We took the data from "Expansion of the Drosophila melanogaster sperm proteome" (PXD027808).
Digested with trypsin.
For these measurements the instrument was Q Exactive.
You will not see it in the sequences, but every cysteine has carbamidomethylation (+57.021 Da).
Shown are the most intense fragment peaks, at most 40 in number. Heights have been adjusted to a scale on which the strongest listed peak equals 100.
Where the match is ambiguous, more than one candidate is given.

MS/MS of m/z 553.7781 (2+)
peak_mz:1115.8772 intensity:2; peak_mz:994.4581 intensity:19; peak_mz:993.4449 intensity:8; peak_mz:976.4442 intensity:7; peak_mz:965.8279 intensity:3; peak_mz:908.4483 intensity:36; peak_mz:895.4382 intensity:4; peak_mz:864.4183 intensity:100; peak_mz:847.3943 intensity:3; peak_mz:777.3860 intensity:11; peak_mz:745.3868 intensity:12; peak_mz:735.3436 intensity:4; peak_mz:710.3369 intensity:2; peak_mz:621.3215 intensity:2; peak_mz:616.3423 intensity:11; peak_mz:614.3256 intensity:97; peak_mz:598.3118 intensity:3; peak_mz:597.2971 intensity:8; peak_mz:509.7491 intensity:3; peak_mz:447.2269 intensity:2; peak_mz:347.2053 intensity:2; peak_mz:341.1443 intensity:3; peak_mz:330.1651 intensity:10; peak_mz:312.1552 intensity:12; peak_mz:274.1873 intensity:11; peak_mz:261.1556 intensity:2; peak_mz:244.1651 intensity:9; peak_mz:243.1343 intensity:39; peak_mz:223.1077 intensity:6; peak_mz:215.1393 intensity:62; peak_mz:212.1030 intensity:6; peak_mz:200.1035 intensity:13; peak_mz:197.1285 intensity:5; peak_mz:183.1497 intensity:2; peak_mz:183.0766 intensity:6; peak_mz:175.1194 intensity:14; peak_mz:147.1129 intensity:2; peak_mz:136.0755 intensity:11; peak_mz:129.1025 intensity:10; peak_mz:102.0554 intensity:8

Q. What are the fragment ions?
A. 175.12: y1; 274.19: y2; 614.33: y5; 777.39: y6; 864.42: y7; 243.13: b2; 330.17: b3; 597.30: y5-NH3; 847.39: y7-NH3; 976.44: y8-NH3; 312.16: b3-H2O; 215.14: a2; 212.10: int. PN; 341.14: int. PNE; 102.06: Imm-E; 136.08: Imm-Y

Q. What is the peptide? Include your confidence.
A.
- LESYPNEVR 0.99

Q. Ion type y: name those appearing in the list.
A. y1, y2, y5, y6 and y7.

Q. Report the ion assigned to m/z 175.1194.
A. Ion y1 is the peak at m/z 175.1194: the last residue (R), charge 1+.

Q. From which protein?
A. Dynein axonemal heavy chain 2 (kl-2, Q5LJP0), residues 2595 to 2603 (not unique: other genes encoding it, 1).

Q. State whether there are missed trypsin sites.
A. None present.